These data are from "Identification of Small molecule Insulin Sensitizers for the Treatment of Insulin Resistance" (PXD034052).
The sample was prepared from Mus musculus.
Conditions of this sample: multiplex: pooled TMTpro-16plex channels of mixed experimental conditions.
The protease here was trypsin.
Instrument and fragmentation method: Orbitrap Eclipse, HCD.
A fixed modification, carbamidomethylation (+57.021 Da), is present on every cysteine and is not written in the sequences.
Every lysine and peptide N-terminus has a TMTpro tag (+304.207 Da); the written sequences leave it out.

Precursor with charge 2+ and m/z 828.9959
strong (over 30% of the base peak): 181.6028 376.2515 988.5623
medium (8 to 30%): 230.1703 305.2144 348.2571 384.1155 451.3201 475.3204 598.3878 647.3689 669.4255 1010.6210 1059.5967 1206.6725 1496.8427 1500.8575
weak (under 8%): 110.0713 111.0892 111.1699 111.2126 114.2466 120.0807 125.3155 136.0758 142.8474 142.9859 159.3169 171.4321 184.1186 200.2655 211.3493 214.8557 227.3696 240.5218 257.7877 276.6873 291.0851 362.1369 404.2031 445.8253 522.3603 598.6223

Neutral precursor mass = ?
1655.977 Da, where the mass equals 2 times (m/z − 1.00728).

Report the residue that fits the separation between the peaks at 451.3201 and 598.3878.
They sit 147.0677 apart, and that matches phenylalanine (F) (residue mass 147.0684).

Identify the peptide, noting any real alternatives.
1) AVGDLLDAFK - 99%

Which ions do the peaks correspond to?
451.3201,y1
598.3878,y2
669.4255,y3
1010.6210,y6
376.2515,b1
475.3204,b2
647.3689,b4
988.5623,b7
1059.5967,b8
1206.6725,b9
348.2571,a1
120.0807,imm. F
305.2144,cleaved tag

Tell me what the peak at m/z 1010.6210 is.
The peak at m/z 1010.6210 is assigned to y6, which represents the last 6 residues (LLDAFK), charge 1+.

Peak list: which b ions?
b1, b2, b4, b7, b8 and b9.

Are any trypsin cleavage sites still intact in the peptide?
None were missed.